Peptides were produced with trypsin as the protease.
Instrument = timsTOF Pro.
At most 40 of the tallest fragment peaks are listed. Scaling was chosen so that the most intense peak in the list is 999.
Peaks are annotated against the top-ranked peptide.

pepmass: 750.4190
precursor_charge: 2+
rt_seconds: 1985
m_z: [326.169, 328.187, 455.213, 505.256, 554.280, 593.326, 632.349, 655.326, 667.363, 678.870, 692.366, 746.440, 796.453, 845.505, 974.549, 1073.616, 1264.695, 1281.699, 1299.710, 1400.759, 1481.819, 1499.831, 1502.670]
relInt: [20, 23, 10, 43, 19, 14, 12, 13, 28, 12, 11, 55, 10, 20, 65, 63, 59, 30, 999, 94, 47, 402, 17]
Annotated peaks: 505.256 is y5+; 746.440 is y7+; 845.505 is y8+; 974.549 is y9+; 1073.616 is y10+; 1299.710 is y12+; 1400.759 is y13+; 655.326 is b6+; 1281.699 is y12-H2O+; 692.366 is y13-NH3++; 1499.831 is p+; 326.169 is int(PEV); 328.187 is int(VEV); 455.213 is int(PEVE); 554.280 is int(PEVEV); 667.363 is int(PEVEVI)
Candidate: VTPEVEVIKGETAK (almost certain, 99%)
Mods: none
Share of listed intensity explained: 92%
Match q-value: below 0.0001